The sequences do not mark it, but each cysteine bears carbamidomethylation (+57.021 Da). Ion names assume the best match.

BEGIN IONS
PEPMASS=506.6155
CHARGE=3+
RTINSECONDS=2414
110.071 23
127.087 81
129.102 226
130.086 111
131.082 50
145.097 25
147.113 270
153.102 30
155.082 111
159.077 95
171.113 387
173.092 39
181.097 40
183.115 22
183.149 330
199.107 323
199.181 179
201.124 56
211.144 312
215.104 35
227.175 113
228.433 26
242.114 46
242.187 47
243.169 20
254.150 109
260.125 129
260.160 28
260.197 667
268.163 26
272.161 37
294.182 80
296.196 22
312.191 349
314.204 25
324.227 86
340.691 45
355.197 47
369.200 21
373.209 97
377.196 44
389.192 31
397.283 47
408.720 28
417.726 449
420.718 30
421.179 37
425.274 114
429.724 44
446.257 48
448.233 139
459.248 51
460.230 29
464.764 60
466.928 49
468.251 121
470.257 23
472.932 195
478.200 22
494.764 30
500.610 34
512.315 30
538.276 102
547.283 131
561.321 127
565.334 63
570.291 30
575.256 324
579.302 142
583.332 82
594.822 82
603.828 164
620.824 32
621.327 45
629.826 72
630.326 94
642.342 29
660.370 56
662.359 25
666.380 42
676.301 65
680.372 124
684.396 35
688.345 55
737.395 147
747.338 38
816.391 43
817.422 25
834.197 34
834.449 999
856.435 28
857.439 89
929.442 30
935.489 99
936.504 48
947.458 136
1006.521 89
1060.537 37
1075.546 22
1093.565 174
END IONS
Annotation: 110.071 is imm. H, 127.087 is int(PG-CO), 129.102 is y1-H2O, 130.086 is y1-NH3, 131.082 is int(SA-CO), 145.097 is int(AT-CO), 147.113 is y1, 155.082 is int(PG), 159.077 is int(SA), 171.113 is a2, 173.092 is int(AT), 181.097 is b2-H2O, 183.149 is int(PL-CO), 199.107 is b2, 199.181 is int(LL-CO), 201.124 is int(LS), 211.144 is int(PL), 227.175 is int(LL), 242.114 is int(SAT-H2O), 242.187 is y2-H2O, 243.169 is y2-NH3, 254.150 is int(LSA-H2O), 260.125 is int(SAT), 260.197 is y2, 272.161 is int(LSA), 294.182 is b3-H2O, 312.191 is b3, 324.227 is int(PLL), 340.691 is y6++, 369.200 is y7++, 373.209 is int(LSAT), 389.192 is int(PGPH), 397.283 is a4, 408.720 is y8-H2O++, 417.726 is y8++, 421.179 is int(PHAD), 425.274 is b4, 446.257 is y4, 459.248 is y9-H2O++, 460.230 is int(PGPHA), 468.251 is y9++, 472.932 is y14+++, 494.764 is y10-H2O++, 500.610 is prec-H2O+++, 512.315 is b5, 538.276 is y11-H2O++, 547.283 is y11++, 565.334 is b6-H2O, 575.256 is int(PGPHAD), 594.822 is y12-H2O++, 603.828 is y12++, 620.824 is b13-H2O++, 621.327 is b13-H2O++ isotope, 629.826 is b13++, 630.326 is b13++ isotope, 660.370 is y13++, 662.359 is y6-H2O, 666.380 is b7-H2O, 680.372 is y6, 684.396 is b7, 737.395 is y7, 817.422 is y8-NH3, 834.449 is y8, 935.489 is y9, 1006.521 is y10, 1075.546 is y11-H2O, 1093.565 is y11
Peptide call: TPLLSATPGPHADLK
Assignment confidence: 0.99
Other candidates: none
Theoretical neutral mass: 1516.8249 Da; Precursor error: -0.2 ppm; Share of listed intensity explained: 84%; Source protein: V-type proton ATPase subunit a (Tcirg1, A0A8I5ZND3); Location: 156-170; Observed mass: 1516.825 Da; Residues whose order the peaks leave open: P10-H11, A12-D13

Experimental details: Source organism: Rattus norvegicus. Cleaved with trypsin. Spectra were recorded on Orbitrap Fusion using HCD fragmentation.